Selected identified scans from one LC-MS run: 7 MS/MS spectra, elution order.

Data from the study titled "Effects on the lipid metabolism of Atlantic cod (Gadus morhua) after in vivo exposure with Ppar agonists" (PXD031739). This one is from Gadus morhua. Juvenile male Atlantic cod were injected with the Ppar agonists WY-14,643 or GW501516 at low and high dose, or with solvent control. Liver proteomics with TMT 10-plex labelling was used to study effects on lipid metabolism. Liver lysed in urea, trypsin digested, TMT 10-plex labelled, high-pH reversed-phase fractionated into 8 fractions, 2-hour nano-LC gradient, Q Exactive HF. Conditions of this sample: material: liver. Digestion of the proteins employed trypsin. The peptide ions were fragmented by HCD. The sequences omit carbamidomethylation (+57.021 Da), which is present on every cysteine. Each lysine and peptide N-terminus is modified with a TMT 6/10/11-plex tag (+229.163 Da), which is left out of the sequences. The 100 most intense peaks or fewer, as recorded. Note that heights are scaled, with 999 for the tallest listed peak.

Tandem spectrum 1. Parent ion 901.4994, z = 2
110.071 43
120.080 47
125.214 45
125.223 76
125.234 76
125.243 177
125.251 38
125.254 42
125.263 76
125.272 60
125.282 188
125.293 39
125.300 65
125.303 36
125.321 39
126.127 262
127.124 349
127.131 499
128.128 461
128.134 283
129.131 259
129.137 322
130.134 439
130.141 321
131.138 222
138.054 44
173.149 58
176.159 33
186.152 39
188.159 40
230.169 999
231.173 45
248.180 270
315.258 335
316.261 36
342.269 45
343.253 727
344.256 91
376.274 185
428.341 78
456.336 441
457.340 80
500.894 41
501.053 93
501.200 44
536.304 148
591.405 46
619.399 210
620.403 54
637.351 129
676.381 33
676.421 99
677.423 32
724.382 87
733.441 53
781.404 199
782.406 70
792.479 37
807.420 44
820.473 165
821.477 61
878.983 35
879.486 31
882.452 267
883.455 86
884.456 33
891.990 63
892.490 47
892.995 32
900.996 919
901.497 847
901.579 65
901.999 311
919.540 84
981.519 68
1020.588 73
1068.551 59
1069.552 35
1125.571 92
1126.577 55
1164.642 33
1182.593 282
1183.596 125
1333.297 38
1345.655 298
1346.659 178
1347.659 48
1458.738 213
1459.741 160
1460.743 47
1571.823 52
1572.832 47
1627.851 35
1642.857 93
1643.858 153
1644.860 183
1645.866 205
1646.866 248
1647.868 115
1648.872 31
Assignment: IIYGGSVTGSTCK at M+1
Probability correct: 99%
Chemical formula: C73[13C]8H135N17[15N]2O24S
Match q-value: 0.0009
Residues whose order the peaks leave open: none
Peak identities: 376.274 y1, 536.304 y2, 637.351 y3, 724.382 y4, 781.404 y5, 882.452 y6, 981.519 y7, 1068.551 y8, 1125.571 y9, 1182.593 y10, 1345.655 y11, 1458.738 y12, 343.253 b1, 456.336 b2, 619.399 b3, 676.421 b4, 733.441 b5, 820.473 b6, 919.540 b7, 1020.588 b8, 1164.642 b10, 315.258 a1, 428.341 a2, 591.405 a3, 792.479 a6, 891.990 p-H2O^2+, 900.996 p^2+, 230.169 cleaved tag, 126.127 reporter ion, 127.124 reporter ion, 127.131 reporter ion, 128.128 reporter ion, 128.134 reporter ion, 129.131 reporter ion, 129.137 reporter ion, 130.134 reporter ion, 130.141 reporter ion, 131.138 reporter ion, 231.173 cleaved tag isotope, 316.261 a1 isotope, 344.256 b1 isotope, 457.340 b2 isotope, 620.403 b3 isotope, 677.423 b4 isotope, 782.406 y5 isotope, 821.477 b6 isotope, 883.455 y6 isotope, 884.456 y6 2nd isotope, 892.490 p-H2O^2+ isotope, 892.995 p-H2O^2+ 2nd isotope, 901.497 p^2+ isotope, 901.999 p^2+ 2nd isotope, 1069.552 y8 isotope, 1126.577 y9 isotope, 1183.596 y10 isotope, 1346.659 y11 isotope, 1347.659 y11 2nd isotope, 1459.741 y12 isotope, 1460.743 y12 2nd isotope

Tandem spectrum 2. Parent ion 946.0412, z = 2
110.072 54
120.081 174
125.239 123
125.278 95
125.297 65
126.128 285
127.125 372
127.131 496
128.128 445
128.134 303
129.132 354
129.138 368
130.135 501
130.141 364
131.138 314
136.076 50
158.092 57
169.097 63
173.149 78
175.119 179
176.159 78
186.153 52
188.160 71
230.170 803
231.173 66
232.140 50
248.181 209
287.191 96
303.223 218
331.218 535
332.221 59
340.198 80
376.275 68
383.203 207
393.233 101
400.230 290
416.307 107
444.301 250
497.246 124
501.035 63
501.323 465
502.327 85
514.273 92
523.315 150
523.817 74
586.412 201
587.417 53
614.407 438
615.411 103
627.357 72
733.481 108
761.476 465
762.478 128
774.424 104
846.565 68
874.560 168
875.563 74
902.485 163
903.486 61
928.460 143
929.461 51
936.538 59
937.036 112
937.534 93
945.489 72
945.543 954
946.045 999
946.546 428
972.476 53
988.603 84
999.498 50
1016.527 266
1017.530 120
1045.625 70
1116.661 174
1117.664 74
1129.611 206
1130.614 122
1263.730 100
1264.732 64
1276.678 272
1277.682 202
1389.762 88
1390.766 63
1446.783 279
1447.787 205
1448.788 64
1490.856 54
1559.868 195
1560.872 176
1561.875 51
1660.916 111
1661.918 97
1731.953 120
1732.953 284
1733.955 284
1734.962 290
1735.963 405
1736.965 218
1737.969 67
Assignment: TLGLFINGAFLNPAGR at M+1
Probability correct: 99%
Chemical formula: C85[13C]4H141N22[15N]O22
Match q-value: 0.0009
Residues whose order the peaks leave open: P13-A14
Peak identities: 175.119 y1, 232.140 y2, 400.230 y4, 514.273 y5, 627.357 y6, 774.424 y7, 902.485 y9, 1016.527 y10, 1129.611 y11, 1276.678 y12, 1389.762 y13, 1446.783 y14, 1559.868 y15, 331.218 b1, 444.301 b2, 501.323 b3, 614.407 b4, 761.476 b5, 874.560 b6, 988.603 b7, 1045.625 b8, 1116.661 b9, 1263.730 b10, 1490.856 b12, 158.092 y1-NH3, 383.203 y4-NH3, 497.246 y5-NH3, 999.498 y10-NH3, 303.223 a1, 416.307 a2, 586.412 a4, 733.481 a5, 846.565 a6, 936.538 p-H2O^2+, 937.036 p-NH3^2+, 945.543 p^2+, 169.097 internal PA, 120.081 immonium F, 230.170 cleaved tag, 126.128 reporter ion, 127.125 reporter ion, 127.131 reporter ion, 128.128 reporter ion, 128.134 reporter ion, 129.132 reporter ion, 129.138 reporter ion, 130.135 reporter ion, 130.141 reporter ion, 131.138 reporter ion, 231.173 cleaved tag isotope, 332.221 b1 isotope, 502.327 b3 isotope, 587.417 a4 isotope, 615.411 b4 isotope, 762.478 b5 isotope, 875.563 b6 isotope, 903.486 y9 isotope, 937.534 p-NH3^2+ isotope, 946.045 p^2+ isotope, 946.546 p^2+ 2nd isotope, 1017.530 y10 isotope, 1117.664 b9 isotope, 1130.614 y11 isotope, 1264.732 b10 isotope, 1277.682 y12 isotope, 1390.766 y13 isotope, 1447.787 y14 isotope, 1448.788 y14 2nd isotope, 1560.872 y15 isotope, 1561.875 y15 2nd isotope

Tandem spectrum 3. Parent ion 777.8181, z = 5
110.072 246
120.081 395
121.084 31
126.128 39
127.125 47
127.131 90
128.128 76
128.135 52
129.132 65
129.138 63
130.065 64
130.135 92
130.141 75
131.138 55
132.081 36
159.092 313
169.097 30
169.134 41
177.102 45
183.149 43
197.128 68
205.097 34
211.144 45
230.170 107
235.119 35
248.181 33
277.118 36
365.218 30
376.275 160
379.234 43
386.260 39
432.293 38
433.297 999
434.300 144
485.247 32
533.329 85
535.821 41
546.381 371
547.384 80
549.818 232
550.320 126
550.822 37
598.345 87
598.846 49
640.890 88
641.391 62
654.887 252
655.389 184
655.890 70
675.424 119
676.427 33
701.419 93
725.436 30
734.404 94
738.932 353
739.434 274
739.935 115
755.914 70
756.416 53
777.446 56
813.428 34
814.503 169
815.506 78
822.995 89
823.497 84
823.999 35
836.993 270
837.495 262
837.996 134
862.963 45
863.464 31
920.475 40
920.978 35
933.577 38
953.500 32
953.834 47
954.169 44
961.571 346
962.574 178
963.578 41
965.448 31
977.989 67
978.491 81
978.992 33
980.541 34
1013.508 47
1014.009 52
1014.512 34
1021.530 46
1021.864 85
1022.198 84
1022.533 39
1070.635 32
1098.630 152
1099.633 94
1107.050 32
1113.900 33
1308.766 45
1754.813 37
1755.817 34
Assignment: GVFPALFHPLPAPVWADDVDNRVDFGFEIGK at M+1
Probability correct: 99%
Chemical formula: C179[13C]8H273N41[15N]2O47
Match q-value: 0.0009
Residues whose order the peaks leave open: G1-V2, P4-A5, P11-A12, P13-V14, N21-D24, F25-G26
Peak identities: 376.275 y1, 433.297 y2, 546.381 y3, 675.424 y4, 755.914 y11^2+, 813.428 y12^2+, 862.963 y13^2+, 920.475 y14^2+, 977.989 y15^2+, 1013.508 y16^2+, 386.260 b2, 533.329 b3, 701.419 b5, 814.503 b6, 961.571 b7, 1098.630 b8, 549.818 b8^2+, 598.345 b9^2+, 1308.766 b10, 654.887 b10^2+, 738.932 b12^2+, 836.993 b14^2+, 953.500 b24^3+, 1021.530 b26^3+, 933.577 a7, 1070.635 a8, 169.097 internal PA, 169.134 internal PV-CO, 177.102 internal FG-CO, 183.149 internal PL-CO, 197.128 internal PV, 205.097 internal FG, 211.144 internal PL, 235.119 internal HP, 277.118 internal FE, 365.218 internal PAPV, 379.234 internal PLPA, 485.247 internal VDNR, 110.072 immonium H, 120.081 immonium F, 159.092 immonium W, 230.170 cleaved tag, 126.128 reporter ion, 127.125 reporter ion, 127.131 reporter ion, 128.128 reporter ion, 128.135 reporter ion, 129.132 reporter ion, 129.138 reporter ion, 130.135 reporter ion, 130.141 reporter ion, 131.138 reporter ion, 121.084 immonium F isotope, 434.300 y2 isotope, 547.384 y3 isotope, 550.320 b8^2+ isotope, 550.822 b8^2+ 2nd isotope, 598.846 b9^2+ isotope, 655.389 b10^2+ isotope, 655.890 b10^2+ 2nd isotope, 676.427 y4 isotope, 739.434 b12^2+ isotope, 739.935 b12^2+ 2nd isotope, 756.416 y11^2+ isotope, 815.506 b6 isotope, 837.495 b14^2+ isotope, 837.996 b14^2+ 2nd isotope, 863.464 y13^2+ isotope, 920.978 y14^2+ isotope, 953.834 b24^3+ isotope, 954.169 b24^3+ 2nd isotope, 962.574 b7 isotope, 963.578 b7 2nd isotope, 978.491 y15^2+ isotope, 978.992 y15^2+ 2nd isotope, 1014.009 y16^2+ isotope, 1014.512 y16^2+ 2nd isotope, 1021.864 b26^3+ isotope, 1022.198 b26^3+ 2nd isotope, 1022.533 b26^3+ 3rd isotope, 1099.633 b8 isotope

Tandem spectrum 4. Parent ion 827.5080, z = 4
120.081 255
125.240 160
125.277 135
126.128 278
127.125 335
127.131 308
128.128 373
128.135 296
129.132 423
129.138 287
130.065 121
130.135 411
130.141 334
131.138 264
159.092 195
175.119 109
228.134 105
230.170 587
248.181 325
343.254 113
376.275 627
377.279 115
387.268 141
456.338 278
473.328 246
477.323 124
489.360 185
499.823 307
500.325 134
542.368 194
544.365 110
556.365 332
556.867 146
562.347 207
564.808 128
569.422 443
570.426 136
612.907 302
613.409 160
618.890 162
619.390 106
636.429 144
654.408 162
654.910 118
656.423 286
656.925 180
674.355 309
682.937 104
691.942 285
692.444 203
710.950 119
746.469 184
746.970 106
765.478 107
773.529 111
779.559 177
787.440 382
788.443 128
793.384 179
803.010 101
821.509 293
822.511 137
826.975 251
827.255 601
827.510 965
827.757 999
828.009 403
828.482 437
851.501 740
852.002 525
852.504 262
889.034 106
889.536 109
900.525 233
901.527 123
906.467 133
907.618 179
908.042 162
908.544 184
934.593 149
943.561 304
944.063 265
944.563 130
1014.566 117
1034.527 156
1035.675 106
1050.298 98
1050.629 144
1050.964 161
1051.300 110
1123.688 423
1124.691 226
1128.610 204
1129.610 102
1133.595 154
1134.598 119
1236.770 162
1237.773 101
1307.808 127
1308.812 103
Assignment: SVKPQILSAFGDIALAIGGEFKK at M+1
Probability correct: 99%
Chemical formula: C143[13C]16H261N31[15N]4O39
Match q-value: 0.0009
Residues whose order the peaks leave open: S1-K3, P4-Q5, G11-D12, G18-K22
Peak identities: 376.275 y1, 1123.688 y6, 562.347 y6^2+, 1236.770 y7, 618.890 y7^2+, 1307.808 y8, 654.408 y8^2+, 710.950 y9^2+, 746.469 y10^2+, 803.010 y11^2+, 889.034 y13^2+, 773.529 b3, 387.268 b3^2+, 499.823 b5^2+, 556.365 b6^2+, 612.907 b7^2+, 656.423 b8^2+, 691.942 b9^2+, 765.478 b10^2+, 851.501 b12^2+, 908.042 b13^2+, 943.561 b14^2+, 682.937 b9-H2O^2+, 827.255 p^4+, 228.134 internal IGG, 120.081 immonium F, 230.170 cleaved tag, 126.128 reporter ion, 127.125 reporter ion, 127.131 reporter ion, 128.128 reporter ion, 128.135 reporter ion, 129.132 reporter ion, 129.138 reporter ion, 130.135 reporter ion, 130.141 reporter ion, 131.138 reporter ion, 377.279 y1 isotope, 500.325 b5^2+ isotope, 556.867 b6^2+ isotope, 613.409 b7^2+ isotope, 619.390 y7^2+ isotope, 654.910 y8^2+ isotope, 656.925 b8^2+ isotope, 692.444 b9^2+ isotope, 746.970 y10^2+ isotope, 827.510 p^4+ isotope, 827.757 p^4+ 2nd isotope, 828.009 p^4+ 3rd isotope, 852.002 b12^2+ isotope, 852.504 b12^2+ 2nd isotope, 889.536 y13^2+ isotope, 908.544 b13^2+ isotope, 944.063 b14^2+ isotope, 944.563 b14^2+ 2nd isotope, 1124.691 y6 isotope, 1237.773 y7 isotope, 1308.812 y8 isotope

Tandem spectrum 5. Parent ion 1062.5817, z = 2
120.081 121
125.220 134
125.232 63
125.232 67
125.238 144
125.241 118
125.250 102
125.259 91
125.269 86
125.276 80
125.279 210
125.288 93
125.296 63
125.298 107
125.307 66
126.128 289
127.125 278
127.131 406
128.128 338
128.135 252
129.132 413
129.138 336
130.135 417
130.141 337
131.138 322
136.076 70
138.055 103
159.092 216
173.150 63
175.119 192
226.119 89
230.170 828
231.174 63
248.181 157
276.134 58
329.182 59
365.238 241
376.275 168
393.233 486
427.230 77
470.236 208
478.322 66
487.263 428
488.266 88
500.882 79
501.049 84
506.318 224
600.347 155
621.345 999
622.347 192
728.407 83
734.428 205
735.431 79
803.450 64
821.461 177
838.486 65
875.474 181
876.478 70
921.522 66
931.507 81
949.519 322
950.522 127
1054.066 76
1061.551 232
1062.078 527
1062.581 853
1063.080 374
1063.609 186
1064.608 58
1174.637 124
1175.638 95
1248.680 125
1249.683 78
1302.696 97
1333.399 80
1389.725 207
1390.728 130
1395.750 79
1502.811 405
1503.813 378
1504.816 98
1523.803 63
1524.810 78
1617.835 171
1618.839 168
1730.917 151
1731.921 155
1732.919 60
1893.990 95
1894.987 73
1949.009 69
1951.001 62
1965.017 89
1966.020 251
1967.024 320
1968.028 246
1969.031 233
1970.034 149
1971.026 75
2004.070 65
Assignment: YLDLSQLWFQLPAGSR at M+1
Probability correct: 99%
Chemical formula: C97[13C]4H152N23[15N]O26
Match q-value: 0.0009
Residues whose order the peaks leave open: L7-W8, P12-S15
Peak identities: 175.119 y1, 487.263 y5, 600.347 y6, 728.407 y7, 875.474 y8, 1174.637 y10, 1302.696 y11, 1389.725 y12, 1502.811 y13, 1617.835 y14, 1730.917 y15, 393.233 b1, 506.318 b2, 621.345 b3, 734.428 b4, 821.461 b5, 949.519 b6, 1248.680 b8, 1395.750 b9, 1523.803 b10, 470.236 y5-NH3, 803.450 b5-H2O, 931.507 b6-H2O, 365.238 a1, 478.322 a2, 921.522 a6, 1062.078 p^2+, 226.119 internal PAG, 276.134 internal FQ, 329.182 internal LSQ, 120.081 immonium F, 136.076 immonium Y, 159.092 immonium W, 230.170 cleaved tag, 126.128 reporter ion, 127.125 reporter ion, 127.131 reporter ion, 128.128 reporter ion, 128.135 reporter ion, 129.132 reporter ion, 129.138 reporter ion, 130.135 reporter ion, 130.141 reporter ion, 131.138 reporter ion, 231.174 cleaved tag isotope, 488.266 y5 isotope, 622.347 b3 isotope, 735.431 b4 isotope, 876.478 y8 isotope, 950.522 b6 isotope, 1062.581 p^2+ isotope, 1063.080 p^2+ 2nd isotope, 1175.638 y10 isotope, 1249.683 b8 isotope, 1390.728 y12 isotope, 1503.813 y13 isotope, 1504.816 y13 2nd isotope, 1524.810 b10 isotope, 1618.839 y14 isotope, 1731.921 y15 isotope, 1732.919 y15 2nd isotope

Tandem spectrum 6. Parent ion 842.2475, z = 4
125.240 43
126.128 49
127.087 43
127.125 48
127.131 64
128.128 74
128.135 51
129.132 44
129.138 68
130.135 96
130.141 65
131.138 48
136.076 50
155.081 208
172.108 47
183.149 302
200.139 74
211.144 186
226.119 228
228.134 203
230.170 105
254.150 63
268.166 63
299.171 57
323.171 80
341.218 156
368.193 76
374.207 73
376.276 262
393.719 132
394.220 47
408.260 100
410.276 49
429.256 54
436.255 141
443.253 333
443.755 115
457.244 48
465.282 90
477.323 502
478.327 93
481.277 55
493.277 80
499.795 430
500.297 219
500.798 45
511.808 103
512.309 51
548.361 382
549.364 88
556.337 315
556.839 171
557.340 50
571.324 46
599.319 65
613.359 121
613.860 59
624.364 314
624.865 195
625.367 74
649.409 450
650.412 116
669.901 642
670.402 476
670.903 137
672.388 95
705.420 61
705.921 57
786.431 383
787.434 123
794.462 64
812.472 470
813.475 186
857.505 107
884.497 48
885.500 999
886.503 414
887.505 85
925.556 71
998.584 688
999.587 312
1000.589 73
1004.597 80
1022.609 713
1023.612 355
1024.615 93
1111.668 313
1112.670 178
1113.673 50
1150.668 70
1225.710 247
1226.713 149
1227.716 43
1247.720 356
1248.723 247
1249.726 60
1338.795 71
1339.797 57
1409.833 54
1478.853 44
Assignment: LSGGQGGVIINIASLAGLGPLPGAPIYTATK at M+1
Probability correct: 99%
Chemical formula: C148[13C]8H260N36[15N]2O43
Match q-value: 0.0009
Residues whose order the peaks leave open: L1-Q5, S14-L21, G23-A24
Peak identities: 376.276 y1, 477.323 y2, 548.361 y3, 649.409 y4, 812.472 y5, 925.556 y6, 1022.609 y7, 511.808 y7^2+, 1150.668 y9, 1247.720 y10, 624.364 y10^2+, 672.388 b5, 786.431 b7, 885.500 b8, 998.584 b9, 1111.668 b10, 1225.710 b11, 1338.795 b12, 1409.833 b13, 794.462 y5-H2O, 1004.597 y7-H2O, 1478.853 b14-H2O, 857.505 a8, 127.087 internal GP-CO, 155.081 internal GP, 183.149 internal PL-CO, 200.139 internal IN-CO, 211.144 internal PL, 226.119 internal PGA, 228.134 internal IN, 268.166 internal LGP, 299.171 internal NIA, 323.171 internal PGAP, 341.218 internal IIN, 374.207 internal PIY, 436.255 internal PLPGA, 599.319 internal PGAPIY, 136.076 immonium Y, 230.170 cleaved tag, 126.128 reporter ion, 127.125 reporter ion, 127.131 reporter ion, 128.128 reporter ion, 128.135 reporter ion, 129.132 reporter ion, 129.138 reporter ion, 130.135 reporter ion, 130.141 reporter ion, 131.138 reporter ion, 478.327 y2 isotope, 512.309 y7^2+ isotope, 549.364 y3 isotope, 624.865 y10^2+ isotope, 625.367 y10^2+ 2nd isotope, 650.412 y4 isotope, 787.434 b7 isotope, 813.475 y5 isotope, 886.503 b8 isotope, 887.505 b8 2nd isotope, 999.587 b9 isotope, 1000.589 b9 2nd isotope, 1023.612 y7 isotope, 1024.615 y7 2nd isotope, 1112.670 b10 isotope, 1113.673 b10 2nd isotope, 1226.713 b11 isotope, 1227.716 b11 2nd isotope, 1248.723 y10 isotope, 1249.726 y10 2nd isotope, 1339.797 b12 isotope

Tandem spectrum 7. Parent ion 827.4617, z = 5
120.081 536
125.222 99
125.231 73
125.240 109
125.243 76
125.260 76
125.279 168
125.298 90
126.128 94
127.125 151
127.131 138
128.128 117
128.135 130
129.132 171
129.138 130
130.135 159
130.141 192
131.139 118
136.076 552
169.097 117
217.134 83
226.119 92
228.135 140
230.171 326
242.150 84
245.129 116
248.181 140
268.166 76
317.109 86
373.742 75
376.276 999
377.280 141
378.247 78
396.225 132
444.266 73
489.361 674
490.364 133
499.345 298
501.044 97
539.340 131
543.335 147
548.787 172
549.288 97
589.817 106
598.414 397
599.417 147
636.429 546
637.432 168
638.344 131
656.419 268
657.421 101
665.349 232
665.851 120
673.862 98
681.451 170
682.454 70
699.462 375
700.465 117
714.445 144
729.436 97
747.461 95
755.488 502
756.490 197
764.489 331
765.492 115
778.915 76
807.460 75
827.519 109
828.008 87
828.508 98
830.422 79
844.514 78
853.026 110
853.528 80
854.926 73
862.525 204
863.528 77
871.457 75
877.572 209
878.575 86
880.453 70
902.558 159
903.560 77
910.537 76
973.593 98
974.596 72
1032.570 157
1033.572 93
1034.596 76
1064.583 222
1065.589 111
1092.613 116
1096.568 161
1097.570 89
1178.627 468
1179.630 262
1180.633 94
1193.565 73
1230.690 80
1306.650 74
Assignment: VGIVTYSDNPAVQVYLDTFDNKNEILQFIK at M+2
Probability correct: 99%
Chemical formula: C182[13C]12H303N40[15N]3O55
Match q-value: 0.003
Residues whose order the peaks leave open: V1-I3, S7-D8, P10-D17, T18-F19, N21-I25
Peak identities: 376.276 y1, 489.361 y2, 636.429 y3, 764.489 y4, 877.572 y5, 853.026 y10^2+, 910.537 y11^2+, 1034.596 y13^2+, 499.345 b3, 598.414 b4, 699.462 b5, 862.525 b6, 1064.583 b8, 1178.627 b9, 747.461 y4-NH3, 681.451 b5-H2O, 844.514 b6-H2O, 1033.572 p^4+, 169.097 internal PA, 228.135 internal VQ, 242.150 internal LQ, 268.166 internal PAV, 317.109 internal SDN, 396.225 internal PAVQ, 120.081 immonium F, 136.076 immonium Y, 230.171 cleaved tag, 126.128 reporter ion, 127.125 reporter ion, 127.131 reporter ion, 128.128 reporter ion, 128.135 reporter ion, 129.132 reporter ion, 129.138 reporter ion, 130.135 reporter ion, 130.141 reporter ion, 131.139 reporter ion, 377.280 y1 isotope, 490.364 y2 isotope, 599.417 b4 isotope, 637.432 y3 isotope, 682.454 b5-H2O isotope, 700.465 b5 isotope, 765.492 y4 isotope, 853.528 y10^2+ isotope, 863.528 b6 isotope, 878.575 y5 isotope, 1065.589 b8 isotope, 1179.630 b9 isotope, 1180.633 b9 2nd isotope